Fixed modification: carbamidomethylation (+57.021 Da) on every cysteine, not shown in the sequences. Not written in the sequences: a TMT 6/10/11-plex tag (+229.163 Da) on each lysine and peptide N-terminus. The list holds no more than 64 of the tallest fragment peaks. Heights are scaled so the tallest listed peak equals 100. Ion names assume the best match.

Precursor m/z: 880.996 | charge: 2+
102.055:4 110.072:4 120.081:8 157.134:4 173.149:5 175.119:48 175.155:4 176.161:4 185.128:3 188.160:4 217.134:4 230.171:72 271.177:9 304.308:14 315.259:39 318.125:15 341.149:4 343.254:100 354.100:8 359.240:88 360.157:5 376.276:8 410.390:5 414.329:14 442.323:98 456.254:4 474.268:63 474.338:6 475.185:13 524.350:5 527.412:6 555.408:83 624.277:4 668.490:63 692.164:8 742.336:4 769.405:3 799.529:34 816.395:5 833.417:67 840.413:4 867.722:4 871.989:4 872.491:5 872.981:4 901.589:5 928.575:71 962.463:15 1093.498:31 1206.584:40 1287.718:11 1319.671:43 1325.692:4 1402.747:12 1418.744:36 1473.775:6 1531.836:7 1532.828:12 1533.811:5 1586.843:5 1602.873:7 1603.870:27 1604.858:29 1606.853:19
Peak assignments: 175.119 y1 | 359.240 y3 | 474.268 y4 | 833.417 y7 | 962.463 y8 | 1093.498 y9 | 1206.584 y10 | 1319.671 y11 | 1418.744 y12 | 343.254 b1 | 442.323 b2 | 555.408 b3 | 668.490 b4 | 799.529 b5 | 928.575 b6 | 1287.718 b9 | 1402.747 b10 | 1473.775 b11 | 271.177 y2-NH3 | 456.254 y4-H2O | 816.395 y7-NH3 | 315.259 a1 | 414.329 a2 | 527.412 a3 | 871.989 precursor-H2O++ | 872.491 precursor-NH3++ | 157.134 internal AL-CO | 185.128 internal AL | 360.157 internal PFD | 475.185 internal PFDD | 102.055 imm(E) | 120.081 imm(F) | 230.171 whole tag
ID: LVILMEPFDDALR (confidence 0.99)
Elemental formula: C78[13C]4H134N17[15N]O22S
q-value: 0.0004

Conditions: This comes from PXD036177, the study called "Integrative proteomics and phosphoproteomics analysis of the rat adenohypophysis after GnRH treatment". The sample was prepared from Rattus norvegicus. Recorded for this sample: material: adenohypophysis; multiplexed conditions: negative control and GnRH (gonadorelin) treated. Protein digestion was performed with trypsin. Recorded with HCD fragmentation (instrument: Q Exactive HF).